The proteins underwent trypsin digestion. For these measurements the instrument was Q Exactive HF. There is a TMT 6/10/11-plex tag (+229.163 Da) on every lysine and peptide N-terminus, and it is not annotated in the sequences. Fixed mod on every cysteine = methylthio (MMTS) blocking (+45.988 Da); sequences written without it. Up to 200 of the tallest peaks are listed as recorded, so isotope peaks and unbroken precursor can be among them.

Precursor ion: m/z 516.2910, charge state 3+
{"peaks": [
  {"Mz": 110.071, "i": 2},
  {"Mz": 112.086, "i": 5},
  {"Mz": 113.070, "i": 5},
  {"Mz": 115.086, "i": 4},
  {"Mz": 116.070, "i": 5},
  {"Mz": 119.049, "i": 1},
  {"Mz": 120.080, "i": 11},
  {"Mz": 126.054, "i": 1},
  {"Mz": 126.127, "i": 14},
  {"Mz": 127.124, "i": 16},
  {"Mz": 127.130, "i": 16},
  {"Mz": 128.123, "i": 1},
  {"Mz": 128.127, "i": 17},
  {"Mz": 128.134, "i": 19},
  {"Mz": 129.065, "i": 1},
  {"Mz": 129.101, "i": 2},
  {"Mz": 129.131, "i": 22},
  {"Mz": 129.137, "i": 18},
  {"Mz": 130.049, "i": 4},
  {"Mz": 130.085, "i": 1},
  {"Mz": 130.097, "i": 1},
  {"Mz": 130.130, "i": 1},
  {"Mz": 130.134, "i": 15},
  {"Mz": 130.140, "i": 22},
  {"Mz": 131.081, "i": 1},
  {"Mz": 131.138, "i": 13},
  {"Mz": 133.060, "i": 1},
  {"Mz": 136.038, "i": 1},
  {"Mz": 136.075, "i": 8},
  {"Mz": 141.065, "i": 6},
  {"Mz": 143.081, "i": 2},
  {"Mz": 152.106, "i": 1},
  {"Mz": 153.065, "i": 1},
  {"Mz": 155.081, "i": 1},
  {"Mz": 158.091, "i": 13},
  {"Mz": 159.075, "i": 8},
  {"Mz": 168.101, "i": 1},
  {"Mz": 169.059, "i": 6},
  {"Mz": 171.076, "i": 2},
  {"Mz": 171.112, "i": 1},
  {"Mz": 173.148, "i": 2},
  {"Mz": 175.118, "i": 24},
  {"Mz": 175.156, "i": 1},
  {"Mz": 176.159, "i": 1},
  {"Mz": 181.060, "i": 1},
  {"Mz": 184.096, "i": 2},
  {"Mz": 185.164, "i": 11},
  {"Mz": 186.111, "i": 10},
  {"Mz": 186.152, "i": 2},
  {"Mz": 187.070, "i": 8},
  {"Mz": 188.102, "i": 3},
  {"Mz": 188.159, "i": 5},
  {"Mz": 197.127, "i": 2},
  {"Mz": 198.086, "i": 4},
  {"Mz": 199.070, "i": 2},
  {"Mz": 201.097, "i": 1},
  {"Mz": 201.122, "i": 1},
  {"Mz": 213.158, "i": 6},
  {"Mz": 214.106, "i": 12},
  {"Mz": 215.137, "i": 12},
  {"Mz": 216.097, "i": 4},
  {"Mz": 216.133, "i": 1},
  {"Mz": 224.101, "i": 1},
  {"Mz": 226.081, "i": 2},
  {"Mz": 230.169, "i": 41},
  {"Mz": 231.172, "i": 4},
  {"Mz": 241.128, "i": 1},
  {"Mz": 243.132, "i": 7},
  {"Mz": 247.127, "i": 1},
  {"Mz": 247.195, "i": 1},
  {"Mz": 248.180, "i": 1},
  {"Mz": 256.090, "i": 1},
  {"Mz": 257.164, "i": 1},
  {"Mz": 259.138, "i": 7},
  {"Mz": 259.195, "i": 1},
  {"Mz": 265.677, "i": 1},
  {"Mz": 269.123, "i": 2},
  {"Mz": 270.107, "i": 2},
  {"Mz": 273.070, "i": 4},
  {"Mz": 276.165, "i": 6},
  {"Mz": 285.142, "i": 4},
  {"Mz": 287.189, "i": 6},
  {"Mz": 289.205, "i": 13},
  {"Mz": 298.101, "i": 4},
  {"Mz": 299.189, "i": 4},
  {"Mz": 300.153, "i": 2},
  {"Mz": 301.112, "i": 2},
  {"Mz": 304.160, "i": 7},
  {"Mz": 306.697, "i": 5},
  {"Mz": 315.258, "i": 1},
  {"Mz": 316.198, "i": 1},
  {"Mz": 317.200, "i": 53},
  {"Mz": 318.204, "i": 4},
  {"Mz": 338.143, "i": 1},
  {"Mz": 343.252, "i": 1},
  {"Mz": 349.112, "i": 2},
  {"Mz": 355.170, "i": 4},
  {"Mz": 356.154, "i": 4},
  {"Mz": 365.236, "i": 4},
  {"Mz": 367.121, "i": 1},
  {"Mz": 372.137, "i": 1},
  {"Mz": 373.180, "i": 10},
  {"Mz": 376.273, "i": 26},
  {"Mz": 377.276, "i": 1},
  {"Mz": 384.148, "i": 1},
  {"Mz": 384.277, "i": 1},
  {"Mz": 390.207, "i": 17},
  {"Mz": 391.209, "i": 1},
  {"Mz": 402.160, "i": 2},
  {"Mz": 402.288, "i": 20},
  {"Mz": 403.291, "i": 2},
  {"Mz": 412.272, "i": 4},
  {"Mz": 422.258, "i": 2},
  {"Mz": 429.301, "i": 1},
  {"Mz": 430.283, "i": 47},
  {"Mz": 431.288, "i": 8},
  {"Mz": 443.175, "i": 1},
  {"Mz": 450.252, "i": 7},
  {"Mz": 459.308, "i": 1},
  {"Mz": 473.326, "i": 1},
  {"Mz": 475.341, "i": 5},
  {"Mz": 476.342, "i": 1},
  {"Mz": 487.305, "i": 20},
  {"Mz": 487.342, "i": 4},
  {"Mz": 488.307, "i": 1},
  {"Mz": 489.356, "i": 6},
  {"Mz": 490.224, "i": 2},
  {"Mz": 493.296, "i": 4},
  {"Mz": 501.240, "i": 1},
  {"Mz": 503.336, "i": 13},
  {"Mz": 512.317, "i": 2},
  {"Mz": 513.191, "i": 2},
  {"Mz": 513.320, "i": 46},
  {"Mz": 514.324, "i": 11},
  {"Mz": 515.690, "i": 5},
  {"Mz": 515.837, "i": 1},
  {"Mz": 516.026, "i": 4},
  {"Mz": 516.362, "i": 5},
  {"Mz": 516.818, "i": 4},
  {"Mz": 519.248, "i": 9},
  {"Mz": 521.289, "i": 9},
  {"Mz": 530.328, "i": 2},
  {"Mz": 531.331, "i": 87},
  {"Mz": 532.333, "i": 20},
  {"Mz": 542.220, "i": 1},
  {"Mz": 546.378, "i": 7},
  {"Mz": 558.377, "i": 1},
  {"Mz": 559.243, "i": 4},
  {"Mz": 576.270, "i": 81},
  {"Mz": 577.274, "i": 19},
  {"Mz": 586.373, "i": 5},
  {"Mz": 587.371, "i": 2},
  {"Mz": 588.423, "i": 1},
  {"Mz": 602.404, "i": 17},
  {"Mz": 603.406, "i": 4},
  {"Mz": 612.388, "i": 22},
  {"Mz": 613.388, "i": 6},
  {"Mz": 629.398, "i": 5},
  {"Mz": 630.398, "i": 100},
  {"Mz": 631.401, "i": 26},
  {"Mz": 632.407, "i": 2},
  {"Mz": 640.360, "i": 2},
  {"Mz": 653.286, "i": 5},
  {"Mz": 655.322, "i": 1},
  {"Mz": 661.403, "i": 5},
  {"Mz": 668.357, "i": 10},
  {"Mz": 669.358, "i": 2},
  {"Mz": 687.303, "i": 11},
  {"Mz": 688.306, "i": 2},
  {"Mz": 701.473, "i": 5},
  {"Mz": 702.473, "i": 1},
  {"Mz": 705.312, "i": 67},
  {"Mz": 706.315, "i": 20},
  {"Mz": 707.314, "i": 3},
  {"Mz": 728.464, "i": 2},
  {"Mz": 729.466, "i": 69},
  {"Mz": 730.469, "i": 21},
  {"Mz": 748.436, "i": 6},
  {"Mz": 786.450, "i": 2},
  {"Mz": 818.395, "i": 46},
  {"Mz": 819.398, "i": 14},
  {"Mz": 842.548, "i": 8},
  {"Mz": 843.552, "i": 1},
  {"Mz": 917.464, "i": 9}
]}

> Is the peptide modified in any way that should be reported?
No modifications to list.

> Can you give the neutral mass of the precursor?
In daltons, 1545.851, from (m/z − 1.00728) × 3.

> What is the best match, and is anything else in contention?
SITVVLEGENTR (confident, 99%)

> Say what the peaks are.
630.398 (b4) | 531.331 (b3) | 576.270 (y5) | 729.466 (b5) | 705.312 (y6) | 317.200 (b1) | 430.283 (b2) | 818.395 (y7) | 513.320 (b3-H2O) | 230.169 (intact tag) | 631.401 (b4 isotope) | 175.118 (y1) | 129.131 (tag reporter) | 612.388 (b4-H2O) | 130.140 (tag reporter) | 730.469 (b5 isotope) | 402.288 (a2) | 706.315 (y6 isotope) | 532.333 (b3 isotope) | 128.134 (tag reporter) | 577.274 (y5 isotope) | 129.137 (tag reporter) | 128.127 (tag reporter) | 390.207 (y3) | 602.404 (a4) | 127.124 (tag reporter) | 127.130 (tag reporter) | 130.134 (tag reporter) | 819.398 (y7 isotope) | 126.127 (tag reporter) | 503.336 (a3) | 131.138 (tag reporter) | 289.205 (a1) | 158.091 (y1-NH3) | 215.137 (int. IT) | 514.324 (b3-H2O isotope) | 185.164 (int. VL-CO) | 687.303 (y6-H2O) | 373.180 (y3-NH3) | 519.248 (y4) | 917.464 (y8) | 842.548 (b6) | 431.288 (b2 isotope) | 187.070 (int. EG) | 159.075 (int. EG-CO) | 243.132 (int. LE) | 259.138 (y2-NH3) | 613.388 (b4-H2O isotope) | 276.165 (y2) | 169.059 (int. EG-H2O) | 213.158 (int. VL) | 701.473 (a5) | 112.086 (immonium R-NH3) | 559.243 (y5-NH3) | 318.204 (b1 isotope) | 412.272 (b2-H2O) | 603.406 (a4 isotope) | 216.097 (int. NT) | 198.086 (int. NT-H2O) | 231.172 (intact tag isotope) | 188.102 (int. NT-CO) | 707.314 (y6 2nd isotope) | 403.291 (a2 isotope) | 300.153 (int. LEG) | 301.112 (int. GEN) | 632.407 (b4 2nd isotope) | 402.160 (int. GENT) | 688.306 (y6-H2O isotope) | 197.127 (int. IT-H2O) | 702.473 (a5 isotope) | 843.552 (b6 isotope) | 391.209 (y3 isotope) | 501.240 (y4-H2O) | 201.122 (int. TV) | 130.130 (tag reporter) | 128.123 (tag reporter)

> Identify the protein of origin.
DNA replication licensing factor MCM7 (Mcm7, Q61881, Mus musculus), residues 252 to 263 (other genes whose proteins hold it: 1).